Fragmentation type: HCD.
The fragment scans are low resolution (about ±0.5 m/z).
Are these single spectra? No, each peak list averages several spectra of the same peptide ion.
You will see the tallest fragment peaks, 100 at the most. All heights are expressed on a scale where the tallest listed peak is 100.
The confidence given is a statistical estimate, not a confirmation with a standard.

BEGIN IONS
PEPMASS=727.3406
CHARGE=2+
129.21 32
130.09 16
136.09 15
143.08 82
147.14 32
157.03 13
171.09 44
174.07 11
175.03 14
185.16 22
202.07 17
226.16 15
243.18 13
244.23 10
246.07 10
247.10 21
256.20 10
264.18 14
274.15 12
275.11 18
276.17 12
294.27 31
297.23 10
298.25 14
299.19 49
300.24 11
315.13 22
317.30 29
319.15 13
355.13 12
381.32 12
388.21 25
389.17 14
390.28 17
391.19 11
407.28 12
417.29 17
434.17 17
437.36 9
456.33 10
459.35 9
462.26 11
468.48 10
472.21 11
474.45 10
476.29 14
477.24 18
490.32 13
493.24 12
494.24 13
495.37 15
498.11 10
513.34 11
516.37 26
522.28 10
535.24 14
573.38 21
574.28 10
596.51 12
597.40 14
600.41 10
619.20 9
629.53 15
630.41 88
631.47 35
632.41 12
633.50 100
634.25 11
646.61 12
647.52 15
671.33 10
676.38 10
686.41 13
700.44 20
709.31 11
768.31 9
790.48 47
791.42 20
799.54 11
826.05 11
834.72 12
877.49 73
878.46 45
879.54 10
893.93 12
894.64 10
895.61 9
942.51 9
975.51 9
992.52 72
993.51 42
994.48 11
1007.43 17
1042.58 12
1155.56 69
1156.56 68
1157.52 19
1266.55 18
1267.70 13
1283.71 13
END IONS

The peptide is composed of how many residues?
15 residues long.

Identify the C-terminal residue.
Lysine (K)

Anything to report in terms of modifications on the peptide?
Yes, it carries carbamidomethylation on C7.

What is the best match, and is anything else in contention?
AVQYDSC(cam)GGGAAGLK
Probability correct: 99%

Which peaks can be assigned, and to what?
129.21 [y1-H2O], 136.09 [imm Y], 143.08 [a2], 147.14 [y1], 171.09 [b2], 243.18 [y2-NH3], 299.19 [b3], 317.30 [y3], 388.21 [y4], 459.35 [y5], 462.26 [b4], 516.37 [y6], 573.38 [y7], 574.28 [y7 13C], 630.41 [y8], 631.47 [y8 13C], 790.48 [y9], 791.42 [y9 13C], 877.49 [y10], 878.46 [y10 13C], 975.51 [y11-NH3], 992.52 [y11], 993.51 [y11 13C], 1155.56 [y12], 1266.55 [y13-NH3], 1267.70 [y13-NH3 13C], 1283.71 [y13]

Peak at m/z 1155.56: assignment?
The peak at m/z 1155.56 is the ion y12, which here means the last 12 residues (YDSCGGGAAGLK), charge 1+.

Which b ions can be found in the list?
b2, b3 and b4.

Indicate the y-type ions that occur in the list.
y1, y3, y4, y5, y6, y7, y8, y9, y10, y11, y12 and y13.